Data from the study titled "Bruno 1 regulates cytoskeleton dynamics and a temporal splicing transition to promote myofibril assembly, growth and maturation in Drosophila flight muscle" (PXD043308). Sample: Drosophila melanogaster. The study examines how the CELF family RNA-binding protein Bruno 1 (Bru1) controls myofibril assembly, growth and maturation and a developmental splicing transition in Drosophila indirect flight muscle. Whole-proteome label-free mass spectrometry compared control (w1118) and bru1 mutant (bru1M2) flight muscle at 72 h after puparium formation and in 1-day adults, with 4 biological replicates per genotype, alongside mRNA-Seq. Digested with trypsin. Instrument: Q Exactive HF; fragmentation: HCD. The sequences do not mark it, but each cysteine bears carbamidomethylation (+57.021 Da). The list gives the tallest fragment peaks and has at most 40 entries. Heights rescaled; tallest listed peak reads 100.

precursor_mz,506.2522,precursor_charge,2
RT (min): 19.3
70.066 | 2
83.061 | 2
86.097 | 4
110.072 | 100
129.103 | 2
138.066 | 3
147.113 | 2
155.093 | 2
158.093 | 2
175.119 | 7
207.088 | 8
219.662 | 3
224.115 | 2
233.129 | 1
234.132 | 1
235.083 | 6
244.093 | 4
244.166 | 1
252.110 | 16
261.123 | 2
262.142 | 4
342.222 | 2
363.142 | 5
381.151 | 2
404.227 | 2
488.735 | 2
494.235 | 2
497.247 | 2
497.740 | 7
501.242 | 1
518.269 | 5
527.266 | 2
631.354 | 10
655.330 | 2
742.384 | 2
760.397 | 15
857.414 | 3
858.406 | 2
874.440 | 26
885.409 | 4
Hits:
- DQLQASHGR 0.98
Elemental formula: C40H66N16O15; Monoisotopic mass: 1010.4894 Da; Error: +0.5 ppm; Explained intensity: 48%; Bonds covered: 4 of 8; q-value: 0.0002; Source protein: Laminin subunit beta-1 (LanB1, P11046); Residues: 1266-1274; Precursor neutral mass: 1010.490 Da
Ions assigned: 110.072 -> immonium H | 497.740 -> prec-NH3++ | 175.119 -> y1 | 86.097 -> immonium L/I | 244.093 -> b2 | 497.247 -> prec-H2O++ | 655.330 -> y6 | 158.093 -> y1-NH3 | 527.266 -> y5